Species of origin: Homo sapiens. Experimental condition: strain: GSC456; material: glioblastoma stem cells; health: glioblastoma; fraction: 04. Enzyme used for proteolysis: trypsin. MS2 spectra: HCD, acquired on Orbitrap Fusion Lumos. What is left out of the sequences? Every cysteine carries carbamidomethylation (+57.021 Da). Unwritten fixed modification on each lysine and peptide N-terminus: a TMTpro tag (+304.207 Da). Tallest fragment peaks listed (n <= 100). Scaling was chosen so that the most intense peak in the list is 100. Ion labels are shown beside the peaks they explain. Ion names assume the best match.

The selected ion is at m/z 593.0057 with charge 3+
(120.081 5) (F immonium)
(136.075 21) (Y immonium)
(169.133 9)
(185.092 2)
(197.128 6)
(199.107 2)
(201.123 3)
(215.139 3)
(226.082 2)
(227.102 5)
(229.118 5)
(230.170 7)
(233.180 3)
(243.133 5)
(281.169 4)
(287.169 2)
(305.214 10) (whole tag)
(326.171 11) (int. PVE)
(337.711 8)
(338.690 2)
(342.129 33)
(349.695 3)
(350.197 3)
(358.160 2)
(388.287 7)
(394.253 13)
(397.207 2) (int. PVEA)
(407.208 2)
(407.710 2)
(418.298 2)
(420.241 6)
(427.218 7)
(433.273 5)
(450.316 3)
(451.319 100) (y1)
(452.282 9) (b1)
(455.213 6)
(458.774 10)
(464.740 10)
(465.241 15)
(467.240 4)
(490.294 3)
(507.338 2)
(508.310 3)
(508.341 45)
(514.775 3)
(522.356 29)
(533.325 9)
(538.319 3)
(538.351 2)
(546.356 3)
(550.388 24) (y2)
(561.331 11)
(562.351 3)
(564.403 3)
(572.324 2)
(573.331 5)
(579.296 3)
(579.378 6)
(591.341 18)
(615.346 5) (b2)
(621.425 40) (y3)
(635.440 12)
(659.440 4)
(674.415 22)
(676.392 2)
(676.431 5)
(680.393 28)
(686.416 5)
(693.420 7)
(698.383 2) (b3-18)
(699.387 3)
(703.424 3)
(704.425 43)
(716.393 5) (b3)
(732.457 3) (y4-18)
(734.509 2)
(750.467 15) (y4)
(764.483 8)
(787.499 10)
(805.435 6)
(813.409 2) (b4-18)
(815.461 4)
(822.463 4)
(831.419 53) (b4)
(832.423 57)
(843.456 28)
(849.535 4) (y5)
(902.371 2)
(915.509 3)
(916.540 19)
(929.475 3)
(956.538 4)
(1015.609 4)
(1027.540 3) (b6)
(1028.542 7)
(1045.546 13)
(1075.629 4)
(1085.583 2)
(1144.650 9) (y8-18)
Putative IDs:
- FYTDPVEAVK | 0.99
Modifications: only the fixed ones; Molecular formula: C71[13C]14H131N13[15N]4O23; Calculated monoisotopic mass: 1775.9955 Da; Precursor mass error: -0.1 ppm; Bond coverage: 9 of 9; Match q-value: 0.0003; Protein match: Succinyl-CoA:3-ketoacid coenzyme A transferase 1, mitochondrial (OXCT1, P55809); Organism: Homo sapiens; Neutral mass: 1775.995 Da; Order taken from the database: none
Probable co-eluting peptide: DIFYIENQK [z=3] - 533.325 = b2; 579.378 = y2; 680.393 = b3; 693.420 = y3; 822.463 = y4; 843.456 = b4; 956.538 = b5; 1085.583 = b6